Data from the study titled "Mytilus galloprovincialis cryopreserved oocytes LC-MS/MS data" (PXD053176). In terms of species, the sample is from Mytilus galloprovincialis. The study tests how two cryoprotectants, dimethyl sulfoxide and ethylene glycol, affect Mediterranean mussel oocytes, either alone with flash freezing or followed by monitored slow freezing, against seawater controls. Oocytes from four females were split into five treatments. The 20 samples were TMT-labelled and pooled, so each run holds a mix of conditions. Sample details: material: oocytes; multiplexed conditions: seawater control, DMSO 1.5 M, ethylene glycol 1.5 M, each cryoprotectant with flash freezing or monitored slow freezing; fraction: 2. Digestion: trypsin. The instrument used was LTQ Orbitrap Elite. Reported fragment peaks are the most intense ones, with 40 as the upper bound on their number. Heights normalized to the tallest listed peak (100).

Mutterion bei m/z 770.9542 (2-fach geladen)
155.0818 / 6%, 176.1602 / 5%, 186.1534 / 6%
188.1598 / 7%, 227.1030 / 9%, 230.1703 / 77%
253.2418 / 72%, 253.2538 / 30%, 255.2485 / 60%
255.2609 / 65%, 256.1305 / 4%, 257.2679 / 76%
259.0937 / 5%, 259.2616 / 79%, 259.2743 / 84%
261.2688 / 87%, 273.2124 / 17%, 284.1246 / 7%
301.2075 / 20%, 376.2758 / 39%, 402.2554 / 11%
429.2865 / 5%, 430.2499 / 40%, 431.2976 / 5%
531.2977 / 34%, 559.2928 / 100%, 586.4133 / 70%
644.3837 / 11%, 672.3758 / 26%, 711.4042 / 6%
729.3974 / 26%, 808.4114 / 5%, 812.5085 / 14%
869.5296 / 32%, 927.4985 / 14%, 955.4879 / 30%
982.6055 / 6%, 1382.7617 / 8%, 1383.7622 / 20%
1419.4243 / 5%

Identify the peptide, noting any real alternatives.
[TMT6plex]-AEEIGPEPLK[TMT6plex] [0.99]

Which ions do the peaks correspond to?
* 230.1703 = whole tag
* 273.2124 = a1
* 284.1246 = GPE internal
* 301.2075 = b1
* 376.2758 = y1
* 402.2554 = a2
* 430.2499 = b2
* 531.2977 = a3
* 559.2928 = b3
* 586.4133 = y3
* 644.3837 = a4
* 672.3758 = b4
* 729.3974 = b5
* 812.5085 = y5
* 869.5296 = y6
* 927.4985 = a7
* 955.4879 = b7
* 982.6055 = y7

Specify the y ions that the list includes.
y1, y3, y5, y6 and y7.

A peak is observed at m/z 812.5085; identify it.
Peak m/z 812.5085 -> y5: the last 5 residues (PEPLK), charge 1+.

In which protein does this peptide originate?
Cob(I)alamin adenosyltransferase (MGAL_10B068940, A0A8B6H895), residues 61 to 70.